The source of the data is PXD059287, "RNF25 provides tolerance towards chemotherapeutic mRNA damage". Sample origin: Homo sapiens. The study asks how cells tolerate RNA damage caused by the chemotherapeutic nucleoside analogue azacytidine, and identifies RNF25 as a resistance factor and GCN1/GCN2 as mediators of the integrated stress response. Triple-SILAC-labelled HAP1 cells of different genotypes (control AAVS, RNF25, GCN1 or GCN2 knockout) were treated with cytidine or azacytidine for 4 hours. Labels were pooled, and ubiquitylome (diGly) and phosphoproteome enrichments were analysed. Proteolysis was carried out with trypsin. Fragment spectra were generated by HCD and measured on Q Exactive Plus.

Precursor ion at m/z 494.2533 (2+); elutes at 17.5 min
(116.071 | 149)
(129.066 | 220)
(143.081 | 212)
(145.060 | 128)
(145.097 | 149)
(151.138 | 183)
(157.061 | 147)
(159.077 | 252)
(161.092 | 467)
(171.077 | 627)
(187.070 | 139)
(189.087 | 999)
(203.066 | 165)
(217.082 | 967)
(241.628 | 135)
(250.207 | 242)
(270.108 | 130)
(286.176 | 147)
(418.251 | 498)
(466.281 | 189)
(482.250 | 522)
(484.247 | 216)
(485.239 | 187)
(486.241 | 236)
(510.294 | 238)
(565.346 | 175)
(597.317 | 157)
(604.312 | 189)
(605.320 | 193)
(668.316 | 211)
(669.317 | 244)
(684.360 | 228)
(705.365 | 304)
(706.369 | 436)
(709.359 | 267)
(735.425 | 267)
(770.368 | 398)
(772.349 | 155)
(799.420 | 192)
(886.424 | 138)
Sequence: TSSM(ox)VSEVK(+4)
Posterior probability: 99%
Modified residues: oxidation on M4 and a SILAC label on K9 | Formula: C39H66[2H]4N10O17S | Calculated mass: 986.4892 Da | Explained intensity: 28% | Cleavages seen: 5 of 8 | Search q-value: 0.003 | Protein match: Tumor necrosis factor receptor superfamily member 19L (RELT, Q969Z4) | Protein's organism: Homo sapiens | Order not fixed by the main ion series: T1-S2, S3-M4, S6-E7
Ions assigned: b2 (189.087), b2-H2O (171.077), a2 (161.092), y2 (250.207), y7 (799.420), y4 (466.281), y1 (151.138), y5 (565.346)